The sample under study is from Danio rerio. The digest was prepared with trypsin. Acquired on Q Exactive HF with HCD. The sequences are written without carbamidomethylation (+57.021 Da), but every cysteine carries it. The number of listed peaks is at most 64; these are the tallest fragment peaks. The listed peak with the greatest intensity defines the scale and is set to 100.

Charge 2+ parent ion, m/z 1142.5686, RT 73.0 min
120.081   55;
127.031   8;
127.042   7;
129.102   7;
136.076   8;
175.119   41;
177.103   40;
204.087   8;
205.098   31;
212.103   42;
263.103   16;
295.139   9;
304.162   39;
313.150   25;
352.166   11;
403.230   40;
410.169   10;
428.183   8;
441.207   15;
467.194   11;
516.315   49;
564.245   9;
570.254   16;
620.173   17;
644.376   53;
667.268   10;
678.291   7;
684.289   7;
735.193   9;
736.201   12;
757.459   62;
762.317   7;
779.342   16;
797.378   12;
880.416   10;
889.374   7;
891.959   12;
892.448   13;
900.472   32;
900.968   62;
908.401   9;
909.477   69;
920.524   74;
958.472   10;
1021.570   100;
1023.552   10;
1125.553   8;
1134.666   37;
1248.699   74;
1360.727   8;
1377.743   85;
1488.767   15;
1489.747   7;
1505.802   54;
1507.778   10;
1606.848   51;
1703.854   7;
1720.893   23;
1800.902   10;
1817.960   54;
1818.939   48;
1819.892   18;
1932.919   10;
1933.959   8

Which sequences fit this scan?
GFFDPNTQENLTYLQLVER
ID confidence: high

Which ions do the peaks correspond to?
175.12,y1+
304.16,y2+
403.23,y3+
516.32,y4+
644.38,y5+
757.46,y6+
920.52,y7+
1021.57,y8+
1134.67,y9+
1248.70,y10+
1377.74,y11+
1505.80,y12+
1606.85,y13+
1720.89,y14+
1817.96,y15+
909.48,y15++
205.10,b2+
352.17,b3+
467.19,b4+
564.25,b5+
678.29,b6+
779.34,b7+
1360.73,y11-NH3+
1488.77,y12-NH3+
1703.85,y14-NH3+
900.47,y15-H2O++
900.97,y15-NH3++
958.47,y16-NH3++
762.32,b7-NH3+
177.10,a2+
212.10,int. PN
263.10,int. FD
295.14,int. PNT-H2O
313.15,int. PNT
428.18,int. DPNT
570.25,int. PNTQE
120.08,imm F
136.08,imm Y